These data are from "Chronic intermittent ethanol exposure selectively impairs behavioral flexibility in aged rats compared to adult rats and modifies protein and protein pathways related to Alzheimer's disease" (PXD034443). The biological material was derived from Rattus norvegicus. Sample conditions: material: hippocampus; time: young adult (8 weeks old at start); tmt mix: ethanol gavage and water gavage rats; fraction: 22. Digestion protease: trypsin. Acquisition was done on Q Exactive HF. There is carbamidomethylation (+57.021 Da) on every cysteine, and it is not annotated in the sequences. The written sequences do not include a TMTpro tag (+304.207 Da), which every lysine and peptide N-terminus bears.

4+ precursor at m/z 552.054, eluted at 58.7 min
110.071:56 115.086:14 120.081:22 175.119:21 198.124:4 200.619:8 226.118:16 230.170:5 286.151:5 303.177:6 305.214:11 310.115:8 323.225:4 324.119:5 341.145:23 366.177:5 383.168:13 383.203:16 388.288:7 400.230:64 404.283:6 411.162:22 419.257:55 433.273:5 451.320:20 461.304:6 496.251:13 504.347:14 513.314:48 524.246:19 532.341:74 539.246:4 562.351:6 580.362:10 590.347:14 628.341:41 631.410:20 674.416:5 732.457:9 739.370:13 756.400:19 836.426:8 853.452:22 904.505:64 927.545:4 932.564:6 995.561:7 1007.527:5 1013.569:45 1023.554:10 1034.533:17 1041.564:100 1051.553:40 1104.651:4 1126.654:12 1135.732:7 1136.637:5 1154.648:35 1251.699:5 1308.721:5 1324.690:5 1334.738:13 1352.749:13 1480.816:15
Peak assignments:
  175.12 y(1)
  303.18 y(2)
  400.23 y(3)
  200.62 y(3)++
  513.31 y(4)
  628.34 y(5)
  756.40 y(6)
  853.45 y(7)
  1051.55 y(9)
  419.26 b(1)
  532.34 b(2)
  631.41 b(3)
  732.46 b(4)
  904.51 b(6)
  1041.56 b(7)
  1154.65 b(8)
  1251.70 b(9)
  1352.75 b(10)
  286.15 y(2)-NH3
  383.20 y(3)-NH3
  739.37 y(6)-NH3
  836.43 y(7)-NH3
  1034.53 y(9)-NH3
  1023.55 b(7)-H2O
  1136.64 b(8)-H2O
  1334.74 b(10)-H2O
  1007.53 b(16)-NH3++
  504.35 a(2)
  1013.57 a(7)
  1126.65 a(8)
  198.12 internal PQ-CO
  226.12 internal PQ
  310.12 internal GDH
  341.15 internal PQD
  366.18 internal DHI
  411.16 internal TGDH
  539.25 internal PTPQD
  110.07 imm(H)
  305.21 cleaved tag
Likeliest peptide: NLVTGDHIPTPQDLPQR
Confidence in the match: 0.99
PTMs: only the fixed ones | Calculated mass: 2204.1874 Da | Share of listed intensity explained: 81% | Bond coverage: 15 of 16 | Species: Rattus norvegicus | Measured neutral mass: 2204.187 Da